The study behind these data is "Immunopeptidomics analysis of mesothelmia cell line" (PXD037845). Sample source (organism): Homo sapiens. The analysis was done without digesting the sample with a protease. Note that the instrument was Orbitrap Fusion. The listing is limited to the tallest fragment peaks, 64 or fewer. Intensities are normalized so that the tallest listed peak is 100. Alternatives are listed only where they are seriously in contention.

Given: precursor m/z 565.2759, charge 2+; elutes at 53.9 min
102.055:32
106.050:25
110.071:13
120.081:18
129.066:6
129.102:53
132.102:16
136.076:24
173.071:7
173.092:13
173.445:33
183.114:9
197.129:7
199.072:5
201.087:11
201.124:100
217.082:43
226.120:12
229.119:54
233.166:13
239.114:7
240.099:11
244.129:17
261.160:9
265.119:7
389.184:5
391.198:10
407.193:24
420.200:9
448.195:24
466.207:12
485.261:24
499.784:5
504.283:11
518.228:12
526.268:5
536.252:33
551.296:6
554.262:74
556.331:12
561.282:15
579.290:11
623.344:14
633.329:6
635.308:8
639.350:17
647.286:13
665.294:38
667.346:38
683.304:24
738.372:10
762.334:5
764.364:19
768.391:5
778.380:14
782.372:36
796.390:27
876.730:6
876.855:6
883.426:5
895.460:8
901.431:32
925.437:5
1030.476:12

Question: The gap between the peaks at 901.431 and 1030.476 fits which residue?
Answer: They sit 129.045 apart, and that matches glutamate (E) (residue mass 129.043).

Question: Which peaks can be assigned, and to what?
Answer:
106.050: y1
623.344: y5
738.372: y6
901.431: y7
1030.476: y8
229.119: b2
635.308: b5
782.372: b6
895.460: b7
217.082: y2-H2O
883.426: y7-H2O
764.364: b6-H2O
201.124: a2
391.198: int(DKF)
407.193: int(YDK)
504.283: int(DKFI)
554.262: int(YDKF)
102.055: imm. E
120.081: imm. F
136.076: imm. Y

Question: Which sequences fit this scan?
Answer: VEYDKFIES (secure, 99%)

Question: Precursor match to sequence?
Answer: Error +3.0 ppm vs. calculated m/z 565.2742.

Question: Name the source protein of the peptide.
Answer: Beta-1,3-N-acetylglucosaminyltransferase radical fringe (RFNG, Q9Y644), residues 129 to 137.